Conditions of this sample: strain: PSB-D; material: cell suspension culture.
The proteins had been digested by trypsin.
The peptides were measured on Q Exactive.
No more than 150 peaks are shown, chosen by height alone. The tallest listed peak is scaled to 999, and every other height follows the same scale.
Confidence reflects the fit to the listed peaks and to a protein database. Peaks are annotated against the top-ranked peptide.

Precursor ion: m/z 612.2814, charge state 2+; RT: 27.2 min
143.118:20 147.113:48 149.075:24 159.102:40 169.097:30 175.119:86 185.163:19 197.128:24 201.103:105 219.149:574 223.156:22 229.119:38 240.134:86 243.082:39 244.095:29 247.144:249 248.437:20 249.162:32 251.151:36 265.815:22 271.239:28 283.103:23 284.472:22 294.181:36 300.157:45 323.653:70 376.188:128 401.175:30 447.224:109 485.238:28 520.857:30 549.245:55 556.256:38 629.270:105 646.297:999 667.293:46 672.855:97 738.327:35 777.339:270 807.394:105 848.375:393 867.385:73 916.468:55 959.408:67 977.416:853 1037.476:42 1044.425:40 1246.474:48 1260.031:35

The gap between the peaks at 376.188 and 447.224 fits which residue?
With a residue mass of 71.037, alanine (A) matches the gap of 71.036.

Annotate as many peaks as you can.
mz,ion
646.297,y(5)
977.416,y(8)
219.149,a(2)
848.375,y(7)
777.339,y(6)
247.144,b(2)
376.188,b(3)
447.224,b(4)
629.270,y(5)-NH3
175.119,y(1)
323.653,y(5)(2+)
959.408,y(8)-H2O
549.245,y(4)
300.157,int. VEA
229.119,int. VE
401.175,y(3)-NH3
244.095,int. NE

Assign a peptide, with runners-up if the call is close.
FVEAMPMNER (almost certain, 99%)

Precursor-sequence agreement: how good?
The theoretical value, m/z 612.2810, yields a relative error of +0.6 ppm.

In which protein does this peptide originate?
DNA-directed RNA polymerase I subunit 1 (NRPA1, Q9SVY0), residues 1119 to 1128 (other genes whose proteins hold it: 3).